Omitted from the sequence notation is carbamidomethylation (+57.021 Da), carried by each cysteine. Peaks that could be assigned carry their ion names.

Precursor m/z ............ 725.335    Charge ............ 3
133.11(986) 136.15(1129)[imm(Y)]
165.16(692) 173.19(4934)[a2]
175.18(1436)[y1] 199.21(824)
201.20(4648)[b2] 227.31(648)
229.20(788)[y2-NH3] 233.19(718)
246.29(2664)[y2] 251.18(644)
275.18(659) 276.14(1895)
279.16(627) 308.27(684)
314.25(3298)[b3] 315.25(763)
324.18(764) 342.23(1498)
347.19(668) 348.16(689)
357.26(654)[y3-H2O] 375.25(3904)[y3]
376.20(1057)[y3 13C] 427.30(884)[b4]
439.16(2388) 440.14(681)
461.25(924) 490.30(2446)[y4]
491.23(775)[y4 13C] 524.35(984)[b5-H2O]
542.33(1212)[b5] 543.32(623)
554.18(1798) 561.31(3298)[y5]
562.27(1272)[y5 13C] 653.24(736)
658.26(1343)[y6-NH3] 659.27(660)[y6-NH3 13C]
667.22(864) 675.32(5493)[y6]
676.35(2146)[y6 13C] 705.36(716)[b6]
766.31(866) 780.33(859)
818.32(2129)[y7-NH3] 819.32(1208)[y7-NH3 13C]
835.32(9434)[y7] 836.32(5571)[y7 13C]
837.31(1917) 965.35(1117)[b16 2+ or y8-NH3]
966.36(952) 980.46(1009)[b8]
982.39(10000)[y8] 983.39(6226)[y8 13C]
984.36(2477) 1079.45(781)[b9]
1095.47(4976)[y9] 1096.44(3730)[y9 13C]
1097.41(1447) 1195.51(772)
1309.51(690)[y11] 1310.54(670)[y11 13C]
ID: SLLLDYCDVLFCNADEAR - 0.99
PTMs: only the fixed ones | Formula: C93H144N24O32S2 | Matched intensity: 76% | Backbone bonds with an ion: 16 of 17 | Protein: PfkB (Tery_3284, Q10ZC8) | Residues: 210-227 | Species: Trichodesmium erythraeum | Measured neutral mass: 2172.983 Da

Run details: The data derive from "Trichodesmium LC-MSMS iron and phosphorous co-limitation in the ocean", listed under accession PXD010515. Biological source: Trichodesmium erythraeum IMS101. Experimental condition: strain: IMS101. Cleavage enzyme: trypsin. What were the spectra measured on? Orbitrap Fusion. Fragment m/z values are accurate only to about 0.5.